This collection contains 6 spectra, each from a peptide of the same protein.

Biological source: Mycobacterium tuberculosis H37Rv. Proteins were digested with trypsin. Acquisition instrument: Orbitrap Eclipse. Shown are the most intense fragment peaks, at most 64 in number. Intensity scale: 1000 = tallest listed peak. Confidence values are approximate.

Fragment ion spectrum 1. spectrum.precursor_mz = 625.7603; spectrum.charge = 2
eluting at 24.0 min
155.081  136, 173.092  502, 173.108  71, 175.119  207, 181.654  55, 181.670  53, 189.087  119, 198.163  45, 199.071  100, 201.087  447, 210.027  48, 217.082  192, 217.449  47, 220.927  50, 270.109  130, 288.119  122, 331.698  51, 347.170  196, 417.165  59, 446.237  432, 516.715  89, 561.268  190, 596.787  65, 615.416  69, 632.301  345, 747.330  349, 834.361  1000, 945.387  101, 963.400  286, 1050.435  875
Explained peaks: y1 +R 175.119 | y3 +GD 347.170 | y4 +V 446.237 | y5 +D 561.268 | y6 +A 632.301 | y7 +D 747.330 | y8 +S 834.361 | y9 +E 963.400 | y10 +S 1050.435 | b2 +AE 201.087 | b3 +S 288.119 | b4 +E 417.165 | y9-H2O 945.387 | y10-H2O++ 516.715 | b3-H2O 270.109 | a2 173.092 | internal ES-CO 189.087 | internal ES-H2O 199.071 | internal ES 217.082
Call: AESESDADVGDR
Reliability: 99%
Other candidates: -

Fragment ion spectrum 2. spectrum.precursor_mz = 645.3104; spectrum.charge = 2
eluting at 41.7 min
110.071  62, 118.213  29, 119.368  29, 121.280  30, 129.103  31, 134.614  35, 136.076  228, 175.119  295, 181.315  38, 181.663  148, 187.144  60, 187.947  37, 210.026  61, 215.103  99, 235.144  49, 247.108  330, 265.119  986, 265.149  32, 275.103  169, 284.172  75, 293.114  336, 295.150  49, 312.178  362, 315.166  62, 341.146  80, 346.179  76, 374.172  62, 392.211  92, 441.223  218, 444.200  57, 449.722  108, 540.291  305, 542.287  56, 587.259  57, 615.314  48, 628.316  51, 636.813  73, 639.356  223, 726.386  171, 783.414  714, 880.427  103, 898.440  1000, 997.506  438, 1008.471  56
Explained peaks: y1 +R 175.119 | y2 +H 312.178 | y3 +E 441.223 | y4 +V 540.291 | y5 +V 639.356 | y6 +S 726.386 | y7 +G 783.414 | y7++ 392.211 | y8 +D 898.440 | y8++ 449.722 | y9 +V 997.506 | b2 +EY 293.114 | y2-NH3 295.150 | y8-H2O 880.427 | b2-H2O 275.103 | b3-H2O 374.172 | a2 265.119 | internal VD 215.103 | H immonium 110.071 | Y immonium 136.076
Call: EYVDGSVVEHR
Reliability: 99%
Other candidates: -

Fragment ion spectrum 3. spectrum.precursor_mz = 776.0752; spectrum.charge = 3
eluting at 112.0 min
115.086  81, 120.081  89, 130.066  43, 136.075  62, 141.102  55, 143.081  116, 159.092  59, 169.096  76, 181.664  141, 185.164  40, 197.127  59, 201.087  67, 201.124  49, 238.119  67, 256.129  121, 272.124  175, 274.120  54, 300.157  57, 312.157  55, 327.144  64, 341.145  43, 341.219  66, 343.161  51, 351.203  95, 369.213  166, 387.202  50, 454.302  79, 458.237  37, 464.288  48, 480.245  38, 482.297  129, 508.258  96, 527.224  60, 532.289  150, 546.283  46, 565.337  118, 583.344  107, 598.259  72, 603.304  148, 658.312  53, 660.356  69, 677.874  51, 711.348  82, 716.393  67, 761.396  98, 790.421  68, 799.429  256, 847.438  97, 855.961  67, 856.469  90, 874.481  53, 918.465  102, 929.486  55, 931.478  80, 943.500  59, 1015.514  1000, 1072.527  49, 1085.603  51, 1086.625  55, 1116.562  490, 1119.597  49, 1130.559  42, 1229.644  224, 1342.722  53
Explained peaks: y4 546.283 | y5 +G 603.304 | y6 +L 716.393 | y7 +M 847.438 | y8 +A 918.465 | y9 +P 1015.514 | y9++ 508.258 | y10 +T 1116.562 | y11 +L 1229.644 | y12 +L 1342.722 | y15++ +PAS 799.429 | y16++ +L 855.961 | b2 +AA 143.081 | b3 +E 272.124 | b4 +A 343.161 | y15-H2O++ 790.421 | b6-H2O 598.259 | b7-H2O 711.348 | a2 115.086 | internal PA-CO 141.102 | internal PA 169.096 | internal AE 201.087 | internal SL 201.124 | internal PAS-H2O 238.119 | internal PAS 256.129 | internal SW 274.120 | internal LPAS 369.213 | internal SWL 387.202 | internal ASWL 458.237 | internal PASLL 482.297 | internal PASLLT 583.344 | Y immonium 136.075 | W immonium 159.092 | y16++ M+1 856.469
Call: AAEASWLPASLLTPAMLGAHYR
Reliability: 99%
Other candidates: -

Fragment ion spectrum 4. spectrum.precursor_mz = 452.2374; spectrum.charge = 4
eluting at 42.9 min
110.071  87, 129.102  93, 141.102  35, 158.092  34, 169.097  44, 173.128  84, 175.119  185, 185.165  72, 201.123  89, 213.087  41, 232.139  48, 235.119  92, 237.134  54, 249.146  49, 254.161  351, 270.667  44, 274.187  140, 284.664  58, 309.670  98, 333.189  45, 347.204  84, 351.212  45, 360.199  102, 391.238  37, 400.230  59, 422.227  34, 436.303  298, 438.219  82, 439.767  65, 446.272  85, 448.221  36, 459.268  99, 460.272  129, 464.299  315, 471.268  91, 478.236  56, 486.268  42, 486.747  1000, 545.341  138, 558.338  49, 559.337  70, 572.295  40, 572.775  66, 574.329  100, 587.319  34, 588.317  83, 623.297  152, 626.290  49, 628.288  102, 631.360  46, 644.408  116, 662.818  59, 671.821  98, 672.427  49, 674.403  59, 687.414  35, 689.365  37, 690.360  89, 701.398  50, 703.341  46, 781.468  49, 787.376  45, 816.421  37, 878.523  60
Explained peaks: y1 +R 175.119 | y3 +AT 347.204 | y5++ +RD 309.670 | y8++ +AAD 438.219 | y9++ +P 486.747 | y11++ +GD 572.775 | y12++ +T 623.297 | y13++ +P 671.821 | y13+++ 448.221 | b2 +RP 254.161 | b3 +P 351.212 | b4 +L 464.299 | b16++ 816.421 | y1-NH3 158.092 | y7-NH3 787.376 | y9-NH3++ 478.236 | y13-H2O++ 662.818 | b2-NH3 237.134 | b7-H2O 701.398 | a4 436.303 | internal PA-CO 141.102 | internal PA 169.097 | internal DP 213.087 | internal PAADRD 626.290
Call: RPPLPTGDPAADRDATR
Reliability: 99%
Other candidates: -
Another precursor seems to contribute: RKDAPAEGTPHVVLTGR (4+), giving y2 232.139 | y3 333.189 | b3 400.230 | y4 446.272 | b4 471.268 | y5 545.341 | y6 644.408 | y7 781.468 | y8 878.523

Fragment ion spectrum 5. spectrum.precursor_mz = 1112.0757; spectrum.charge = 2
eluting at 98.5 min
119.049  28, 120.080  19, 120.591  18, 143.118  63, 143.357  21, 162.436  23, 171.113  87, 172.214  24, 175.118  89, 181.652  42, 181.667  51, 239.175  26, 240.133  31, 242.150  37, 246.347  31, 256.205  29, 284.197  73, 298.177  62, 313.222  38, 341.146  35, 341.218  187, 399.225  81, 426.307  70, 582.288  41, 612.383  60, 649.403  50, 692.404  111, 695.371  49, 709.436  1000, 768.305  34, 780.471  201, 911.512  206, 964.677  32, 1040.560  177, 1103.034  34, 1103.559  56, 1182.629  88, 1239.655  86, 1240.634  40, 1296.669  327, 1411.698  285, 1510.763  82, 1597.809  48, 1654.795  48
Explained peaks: y1 +R 175.118 | y5 612.383 | y6 +P 709.436 | y7 +A 780.471 | y8 +M 911.512 | y9 +E 1040.560 | y11 +AA 1182.629 | y12 +G 1239.655 | y13 +G 1296.669 | y14 +D 1411.698 | y15 +V 1510.763 | y16 +S 1597.809 | b2 +AV 171.113 | b3 +L 284.197 | b4 +G 341.218 | y6-NH3 692.404 | b8-H2O 695.371 | a2 143.118 | a3 256.205 | a4 313.222 | precursor-NH3++ 1103.559 | internal LGID 399.225
Call: AVLGIDGSVDGGAAEMAPPNLIR
Reliability: 99%
Other candidates: -

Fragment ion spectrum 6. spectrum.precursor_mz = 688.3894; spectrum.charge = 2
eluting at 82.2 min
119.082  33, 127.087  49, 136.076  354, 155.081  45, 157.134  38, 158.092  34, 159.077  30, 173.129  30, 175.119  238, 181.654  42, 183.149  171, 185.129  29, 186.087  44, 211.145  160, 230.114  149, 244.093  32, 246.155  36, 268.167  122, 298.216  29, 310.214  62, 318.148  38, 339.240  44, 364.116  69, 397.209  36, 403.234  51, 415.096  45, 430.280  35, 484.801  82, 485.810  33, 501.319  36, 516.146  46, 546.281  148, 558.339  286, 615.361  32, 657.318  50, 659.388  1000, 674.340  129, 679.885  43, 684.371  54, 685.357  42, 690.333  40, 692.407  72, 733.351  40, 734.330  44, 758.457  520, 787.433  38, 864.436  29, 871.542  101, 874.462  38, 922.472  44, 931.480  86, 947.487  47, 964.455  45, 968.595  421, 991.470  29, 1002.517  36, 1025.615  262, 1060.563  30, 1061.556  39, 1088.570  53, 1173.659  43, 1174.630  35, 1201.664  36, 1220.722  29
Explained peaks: y1 +R 175.119 | y6 692.407 | y8 +DD 922.472 | b2 +LA 185.129 | b3 +I 298.216 | b6 +RDD 684.371 | b10 1088.570 | b11 +L 1201.664 | y1-NH3 158.092 | y9-H2O 1060.563 | y9-NH3 1061.556 | y10-H2O 1173.659 | y10-NH3 1174.630 | a2 157.134 | precursor-NH3++ 679.885 | Y immonium 136.076
Call: LAIRDDIYGALR
Reliability: 99%
Other candidates: -
Another precursor seems to contribute: ADYGPLVTGAALAR (2+), giving y2 246.155 | y4 430.280 | y5 501.319 | y6 558.339 | y7 659.388 | y8 758.457 | y9 871.542 | y10 968.595 | y11 1025.615

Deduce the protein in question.
NAD-specific glutamate dehydrogenase (gdh, O53203).